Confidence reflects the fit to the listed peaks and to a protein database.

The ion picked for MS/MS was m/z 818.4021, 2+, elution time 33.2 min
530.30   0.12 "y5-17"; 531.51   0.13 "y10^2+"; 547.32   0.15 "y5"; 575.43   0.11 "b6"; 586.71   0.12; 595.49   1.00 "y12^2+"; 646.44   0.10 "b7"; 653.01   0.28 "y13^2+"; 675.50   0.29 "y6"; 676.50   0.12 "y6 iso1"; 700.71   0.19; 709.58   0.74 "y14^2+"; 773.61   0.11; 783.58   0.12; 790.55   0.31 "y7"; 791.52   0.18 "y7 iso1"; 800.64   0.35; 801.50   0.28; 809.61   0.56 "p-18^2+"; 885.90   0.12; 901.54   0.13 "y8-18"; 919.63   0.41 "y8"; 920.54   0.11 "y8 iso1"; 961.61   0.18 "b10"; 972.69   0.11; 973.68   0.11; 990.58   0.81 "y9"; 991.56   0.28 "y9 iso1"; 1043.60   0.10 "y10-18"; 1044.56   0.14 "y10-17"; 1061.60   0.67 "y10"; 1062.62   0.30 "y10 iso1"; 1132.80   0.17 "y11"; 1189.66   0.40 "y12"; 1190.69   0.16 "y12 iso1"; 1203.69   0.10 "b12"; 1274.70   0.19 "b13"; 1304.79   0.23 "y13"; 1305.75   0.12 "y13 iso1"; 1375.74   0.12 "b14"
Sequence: AFLDGAAAEDKNATNK (very strong)
Molecular formula: C69H110N20O26
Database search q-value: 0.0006
Source protein: Glucose-6-phosphate isomerase (pgi, A0A1M5WR47)
Measured neutral mass: 1634.790 Da

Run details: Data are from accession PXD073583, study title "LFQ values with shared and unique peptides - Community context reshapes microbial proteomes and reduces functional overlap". The sample: medium: YCFA medium. Cleaved with trypsin. Note that fragmentation was by CID. The fragment scans are low resolution (about ±0.5 m/z).